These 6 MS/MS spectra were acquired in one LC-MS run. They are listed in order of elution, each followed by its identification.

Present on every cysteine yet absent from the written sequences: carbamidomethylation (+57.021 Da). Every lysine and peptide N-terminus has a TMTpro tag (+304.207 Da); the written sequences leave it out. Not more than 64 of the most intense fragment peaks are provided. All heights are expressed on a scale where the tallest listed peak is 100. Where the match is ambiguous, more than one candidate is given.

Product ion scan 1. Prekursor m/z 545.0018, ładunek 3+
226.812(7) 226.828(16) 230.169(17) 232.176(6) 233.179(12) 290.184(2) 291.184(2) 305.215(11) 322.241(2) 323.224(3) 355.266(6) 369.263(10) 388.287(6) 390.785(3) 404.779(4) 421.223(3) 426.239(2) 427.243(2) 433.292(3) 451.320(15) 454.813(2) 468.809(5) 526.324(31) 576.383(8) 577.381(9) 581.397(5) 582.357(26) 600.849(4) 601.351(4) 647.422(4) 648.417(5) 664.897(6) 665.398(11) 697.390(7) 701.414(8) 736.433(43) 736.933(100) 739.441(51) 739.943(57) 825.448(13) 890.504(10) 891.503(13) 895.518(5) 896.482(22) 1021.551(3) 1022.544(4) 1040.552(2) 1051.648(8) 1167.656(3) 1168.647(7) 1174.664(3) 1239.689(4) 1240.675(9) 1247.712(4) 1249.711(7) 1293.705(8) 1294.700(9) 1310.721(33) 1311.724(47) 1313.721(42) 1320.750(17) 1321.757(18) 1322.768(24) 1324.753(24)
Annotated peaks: 451.320 = y1 +K, 582.357 = y2 +M, 697.390 = y3 +D, 825.448 = y5 +GA, 896.482 = y6 +A, 369.263 = b1++ +K, 404.779 = b2++ +A, 433.292 = b3++ +G, 468.809 = b4++ +A, 1051.648 = b5 +D, 526.324 = b5++, 305.215 = cleaved tag
Ranked matches:
#1 KAGADMK, secure, 99%
Error: -0.9 ppm

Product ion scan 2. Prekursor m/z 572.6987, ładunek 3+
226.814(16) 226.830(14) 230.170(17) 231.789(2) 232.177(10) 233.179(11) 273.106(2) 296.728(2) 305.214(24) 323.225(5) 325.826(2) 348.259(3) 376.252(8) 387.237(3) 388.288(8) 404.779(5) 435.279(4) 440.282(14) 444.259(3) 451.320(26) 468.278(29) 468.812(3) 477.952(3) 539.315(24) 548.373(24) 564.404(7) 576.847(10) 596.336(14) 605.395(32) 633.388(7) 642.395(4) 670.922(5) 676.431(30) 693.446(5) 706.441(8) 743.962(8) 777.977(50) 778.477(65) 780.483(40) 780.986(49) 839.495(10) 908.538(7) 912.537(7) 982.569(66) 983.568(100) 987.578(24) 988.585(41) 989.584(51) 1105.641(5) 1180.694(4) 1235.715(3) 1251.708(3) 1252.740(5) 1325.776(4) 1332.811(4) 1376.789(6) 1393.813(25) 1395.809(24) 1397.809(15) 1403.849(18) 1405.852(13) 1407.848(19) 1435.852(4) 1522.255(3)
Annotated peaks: 451.320 = y1 +K, 564.404 = y2 +L, 693.446 = y3 +E, 780.483 = y4 +S, 908.538 = y5 +Q, 670.922 = y6++ +K, 376.252 = b1 +A, 404.779 = b2++ +K, 468.812 = b3++ +Q, 576.847 = b5++ +SE, 633.388 = b6++ +L, 348.259 = a1, 305.214 = cleaved tag
Ranked matches:
#1 AKQSELK, probable, 90%
Error: -1.2 ppm

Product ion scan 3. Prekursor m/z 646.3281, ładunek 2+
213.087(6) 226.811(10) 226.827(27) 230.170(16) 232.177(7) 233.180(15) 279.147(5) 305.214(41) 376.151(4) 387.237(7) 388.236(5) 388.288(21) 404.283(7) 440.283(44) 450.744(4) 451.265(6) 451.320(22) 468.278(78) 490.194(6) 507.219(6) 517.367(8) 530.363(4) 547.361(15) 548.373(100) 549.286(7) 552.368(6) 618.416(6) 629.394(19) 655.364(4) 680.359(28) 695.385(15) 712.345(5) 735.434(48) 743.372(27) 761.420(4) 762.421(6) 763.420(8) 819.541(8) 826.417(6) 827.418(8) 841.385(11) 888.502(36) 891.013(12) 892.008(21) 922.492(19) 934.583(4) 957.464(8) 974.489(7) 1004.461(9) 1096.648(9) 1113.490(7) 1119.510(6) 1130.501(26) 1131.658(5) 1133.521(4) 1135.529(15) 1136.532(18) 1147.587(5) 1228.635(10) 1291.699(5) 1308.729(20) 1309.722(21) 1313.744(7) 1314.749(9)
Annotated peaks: 451.265 = y3 +YIR, 743.372 = y5 +YE, 549.286 = b2 +ED, 712.345 = b3 +Y, 841.385 = b4 +E, 1004.461 = b5 +Y, 305.214 = cleaved tag
Ranked matches:
#1 EDYEYIR, probable, 90%
Error: -0.0 ppm

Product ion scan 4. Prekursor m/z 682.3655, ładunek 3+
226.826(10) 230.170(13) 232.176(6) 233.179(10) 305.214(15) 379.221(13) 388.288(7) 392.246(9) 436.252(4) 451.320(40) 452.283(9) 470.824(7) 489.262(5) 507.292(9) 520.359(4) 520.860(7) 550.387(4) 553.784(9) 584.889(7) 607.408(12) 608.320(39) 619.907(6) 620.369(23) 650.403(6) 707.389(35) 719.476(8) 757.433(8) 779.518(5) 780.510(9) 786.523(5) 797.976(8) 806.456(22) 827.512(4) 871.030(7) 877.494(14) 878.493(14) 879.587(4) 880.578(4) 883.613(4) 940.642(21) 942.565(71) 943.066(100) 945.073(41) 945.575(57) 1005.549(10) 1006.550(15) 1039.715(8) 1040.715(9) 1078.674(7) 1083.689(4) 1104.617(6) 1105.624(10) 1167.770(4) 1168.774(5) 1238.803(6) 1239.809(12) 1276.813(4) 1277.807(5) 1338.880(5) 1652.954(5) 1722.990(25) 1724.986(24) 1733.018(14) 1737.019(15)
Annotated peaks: 451.320 = y1 +K, 550.387 = y2 +V, 607.408 = y3 +G, 436.252 = b1 +M, 507.292 = b2 +A, 620.369 = b3 +L, 757.433 = b4 +H, 379.221 = b4++, 489.262 = b6++ +YG, 553.784 = b7++ +E, 305.214 = cleaved tag
Ranked matches:
#1 MALHYGEANM(+15.99)GVK, probable, 90%
Error: +0.8 ppm
Probable co-eluting peptide: STDVVAQVGKK (3+), giving 608.320 = b3, 707.389 = b4, 806.456 = b5, 877.494 = b6, 940.642 = y3, 1005.549 = b7, 1039.715 = y4, 1104.617 = b8, 1167.770 = y5, 1238.803 = y6

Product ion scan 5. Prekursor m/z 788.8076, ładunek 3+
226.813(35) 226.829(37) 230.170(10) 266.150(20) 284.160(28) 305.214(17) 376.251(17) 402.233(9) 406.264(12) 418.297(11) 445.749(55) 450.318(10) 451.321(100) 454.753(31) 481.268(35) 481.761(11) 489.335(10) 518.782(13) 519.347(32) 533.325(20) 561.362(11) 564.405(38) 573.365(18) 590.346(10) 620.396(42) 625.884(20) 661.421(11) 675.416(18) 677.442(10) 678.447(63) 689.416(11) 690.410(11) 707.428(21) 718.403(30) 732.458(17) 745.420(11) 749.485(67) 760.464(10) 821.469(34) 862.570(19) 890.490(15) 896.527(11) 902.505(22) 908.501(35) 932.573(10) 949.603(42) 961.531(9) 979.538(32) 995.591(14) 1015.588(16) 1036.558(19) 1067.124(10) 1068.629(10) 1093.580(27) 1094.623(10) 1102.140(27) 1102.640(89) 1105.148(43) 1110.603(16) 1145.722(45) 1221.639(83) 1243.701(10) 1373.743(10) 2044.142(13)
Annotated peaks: 573.365 = y5, 902.505 = y9, 1015.588 = y10 +L, 1243.701 = y12 +EV, 376.251 = b1 +A, 489.335 = b2 +L, 561.362 = b5++ +AKE, 625.884 = b6++ +E, 675.416 = b7++ +V, 760.464 = b9++ +LG, 896.527 = b12++ +NSA, 305.214 = cleaved tag
Ranked matches:
#1 ALAKEEVLGNSAVIVSR, probable, 90%
Error: -1.0 ppm

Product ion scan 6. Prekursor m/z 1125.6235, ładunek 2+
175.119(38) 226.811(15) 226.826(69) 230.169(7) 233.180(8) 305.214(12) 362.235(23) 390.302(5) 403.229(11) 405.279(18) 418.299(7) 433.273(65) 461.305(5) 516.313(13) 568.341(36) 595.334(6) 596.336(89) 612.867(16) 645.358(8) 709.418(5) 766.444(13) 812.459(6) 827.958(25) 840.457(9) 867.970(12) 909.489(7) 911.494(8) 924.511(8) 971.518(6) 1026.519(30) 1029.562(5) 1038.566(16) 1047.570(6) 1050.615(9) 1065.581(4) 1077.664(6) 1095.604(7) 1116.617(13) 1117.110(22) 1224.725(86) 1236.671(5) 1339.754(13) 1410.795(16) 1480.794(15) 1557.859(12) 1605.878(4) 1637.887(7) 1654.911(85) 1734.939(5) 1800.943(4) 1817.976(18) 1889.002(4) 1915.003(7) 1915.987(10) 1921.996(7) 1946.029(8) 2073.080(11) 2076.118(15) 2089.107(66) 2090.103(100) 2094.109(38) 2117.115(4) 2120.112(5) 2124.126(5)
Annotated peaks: 175.119 = y1 +R, 403.229 = y3 +ID, 516.313 = y4 +I, 645.358 = y5 +E, 1077.664 = y6 +K, 1224.725 = y7 +F, 612.867 = y7++, 1339.754 = y8 +D, 1410.795 = y9 +A, 1557.859 = y10 +F, 1654.911 = y11 +P, 827.958 = y11++, 1817.976 = y12 +Y, 909.489 = y12++, 1889.002 = y13 +A, 362.235 = b1 +G, 433.273 = b2 +A, 596.336 = b3 +Y, 840.457 = b5 +PF, 911.494 = b6 +A, 1026.519 = b7 +D, 1605.878 = b9 +FK, 1734.939 = b10 +E, 867.970 = b10++, 924.511 = b11++ +I, 2076.118 = b13 +ID, 1038.566 = b13++, 1637.887 = y11-NH3, 1800.943 = y12-NH3, 1029.562 = b13-H2O++, 405.279 = a2, 568.341 = a3, 812.459 = a5, 1116.617 = precursor-H2O++, 1117.110 = precursor-NH3++, 709.418 = FKE internal, 766.444 = ADFK internal, 305.214 = cleaved tag
Ranked matches:
#1 GAYPFADFKEIIDR, secure, 99%
Error: -0.8 ppm

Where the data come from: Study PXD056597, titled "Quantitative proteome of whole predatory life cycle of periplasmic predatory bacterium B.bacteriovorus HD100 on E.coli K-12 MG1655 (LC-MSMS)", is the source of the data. Sampled organism(s): Bdellovibrio bacteriovorus HD100. The digest was prepared with trypsin. The experiment used Orbitrap Fusion Lumos as its mass spectrometer.